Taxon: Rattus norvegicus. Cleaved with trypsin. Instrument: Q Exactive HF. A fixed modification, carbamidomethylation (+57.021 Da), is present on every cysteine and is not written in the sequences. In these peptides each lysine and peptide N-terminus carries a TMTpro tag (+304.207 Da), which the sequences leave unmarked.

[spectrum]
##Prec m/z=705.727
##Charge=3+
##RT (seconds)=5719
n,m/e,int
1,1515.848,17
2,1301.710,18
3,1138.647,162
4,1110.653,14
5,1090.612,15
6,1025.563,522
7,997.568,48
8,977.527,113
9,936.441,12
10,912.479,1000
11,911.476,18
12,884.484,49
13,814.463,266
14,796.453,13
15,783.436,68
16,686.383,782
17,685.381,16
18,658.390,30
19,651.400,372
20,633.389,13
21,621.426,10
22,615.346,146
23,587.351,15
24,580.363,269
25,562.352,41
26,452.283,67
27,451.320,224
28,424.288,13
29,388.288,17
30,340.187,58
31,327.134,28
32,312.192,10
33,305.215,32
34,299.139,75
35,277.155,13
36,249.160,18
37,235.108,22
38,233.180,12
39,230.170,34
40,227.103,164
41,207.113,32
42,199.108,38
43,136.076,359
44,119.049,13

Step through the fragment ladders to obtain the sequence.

A neutral mass of 2114.159 Da follows from the precursor at m/z 705.727 with charge 3+.

From the C-terminus, the y series, with water plus one proton (19.018) as its origin:
y1 451.320: +432.302 = K(+304.21)
y2 580.363: +129.043 = E
y3 651.400: +71.037 = A
y4 814.463: +163.063 = Y
y5 977.527: +163.064 = Y
y6 1090.612: +113.085 = L/I
What remains between the final y ion and the whole peptide (MH+)? 1024.55 = a gap of unknown composition

b ions: N-terminus first, starting mass one proton (1.007):
b1 452.283: +451.276 = F with the terminal +304.21
b2 615.346: +163.063 = Y
b3 686.383: +71.037 = A
b4 783.436: +97.053 = P
b5 912.479: +129.043 = E
b6 1025.563: +113.084 = L/I
b7 1138.647: +113.084 = L/I
b8 1301.710: +163.063 = Y

This spectrum was matched to FYAPELLYYAEK, which has a computed mass of 2114.159 Da. The masses do not tell L from I, so that choice is not read from the ladders.

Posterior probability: 99%
Labelled peaks: 136.076 [Imm-Y], 199.108 [int. PE-CO], 207.113 [int. YA-CO], 227.103 [int. PE], 235.108 [int. YA], 249.160 [int. LY-CO], 277.155 [int. LY], 299.139 [int. YY-CO], 305.215 [intact tag], 327.134 [int. YY], 340.187 [int. PEL], 424.288 [a1], 451.320 [y1], 452.283 [b1], 562.352 [y2-H2O], 580.363 [y2], 587.351 [a2], 615.346 [b2], 633.389 [y3-H2O], 651.400 [y3], 658.390 [a3], 686.383 [b3], 783.436 [b4], 796.453 [y4-H2O], 814.463 [y4], 884.484 [a5], 912.479 [b5], 977.527 [y5], 997.568 [a6], 1025.563 [b6], 1090.612 [y6], 1110.653 [a7], 1138.647 [b7], 1301.710 [b8]